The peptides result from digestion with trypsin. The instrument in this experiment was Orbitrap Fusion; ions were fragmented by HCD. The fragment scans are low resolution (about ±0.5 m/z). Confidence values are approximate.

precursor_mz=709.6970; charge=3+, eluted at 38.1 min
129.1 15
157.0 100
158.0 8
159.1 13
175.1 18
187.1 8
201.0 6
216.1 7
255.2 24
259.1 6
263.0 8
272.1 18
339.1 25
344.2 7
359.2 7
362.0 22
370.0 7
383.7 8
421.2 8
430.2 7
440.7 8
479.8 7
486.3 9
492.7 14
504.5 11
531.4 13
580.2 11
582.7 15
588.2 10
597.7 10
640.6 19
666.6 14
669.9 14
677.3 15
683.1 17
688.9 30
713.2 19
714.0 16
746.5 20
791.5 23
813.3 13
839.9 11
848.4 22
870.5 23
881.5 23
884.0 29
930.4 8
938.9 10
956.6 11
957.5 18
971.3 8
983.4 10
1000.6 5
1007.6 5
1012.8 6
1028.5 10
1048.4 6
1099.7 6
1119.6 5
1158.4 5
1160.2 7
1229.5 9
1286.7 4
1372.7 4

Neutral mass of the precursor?
Neutral mass: 2126.069 Da; formula: (m/z − 1.00728) × 3.

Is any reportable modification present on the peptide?
Nope.

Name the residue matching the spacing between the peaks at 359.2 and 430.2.
Here the gap is 71.0, a match for alanine (A) with its residue mass of 71.0.

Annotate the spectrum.
y1 = 175.1, y2 = 272.1, y3 = 359.2, y4 = 430.2, y5 = 531.4, y8 = 813.3, y9 = 870.5, y11 = 1028.5, y13 = 1286.7, b8²⁺ = 421.2, b10 = 1099.7, y1-H2O = 157.0, y2-NH3 = 255.2, b14-H2O²⁺ = 677.3, y10 or y19²⁺ = 957.5

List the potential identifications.
1. GRISVSLQEEASGGPQTASPR	99%